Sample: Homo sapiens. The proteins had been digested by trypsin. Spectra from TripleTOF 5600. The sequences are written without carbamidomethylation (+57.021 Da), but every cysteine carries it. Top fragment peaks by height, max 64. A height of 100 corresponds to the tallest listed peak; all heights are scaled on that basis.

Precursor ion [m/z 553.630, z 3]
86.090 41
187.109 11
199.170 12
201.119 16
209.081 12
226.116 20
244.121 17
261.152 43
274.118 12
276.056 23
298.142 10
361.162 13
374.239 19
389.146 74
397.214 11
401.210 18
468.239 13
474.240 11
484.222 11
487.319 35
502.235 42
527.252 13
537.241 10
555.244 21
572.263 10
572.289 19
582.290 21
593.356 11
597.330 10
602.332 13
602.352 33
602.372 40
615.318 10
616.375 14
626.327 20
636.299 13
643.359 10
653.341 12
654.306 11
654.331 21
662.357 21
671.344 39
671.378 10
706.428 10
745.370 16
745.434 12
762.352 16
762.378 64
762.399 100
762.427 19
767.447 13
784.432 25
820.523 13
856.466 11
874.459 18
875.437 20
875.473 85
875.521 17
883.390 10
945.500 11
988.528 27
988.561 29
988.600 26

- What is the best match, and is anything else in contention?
  ASLENGVLLCDLINK
Posterior probability: 99%

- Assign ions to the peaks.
  261.152 y2 +NK, 374.239 y3 +I, 487.319 y4 +L, 602.352 y5 +D, 762.378 y6 +C, 875.473 y7 +L, 988.561 y8 +L, 401.210 b4, 572.263 b6 +NG, 671.344 b7 +V, 784.432 b8 +L, 555.244 b6-NH3, 654.306 b7-NH3, 502.235 int. LLCD

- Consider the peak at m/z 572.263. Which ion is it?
  That peak, m/z 572.263, is b6: the first 6 residues (ASLENG), charge 1+.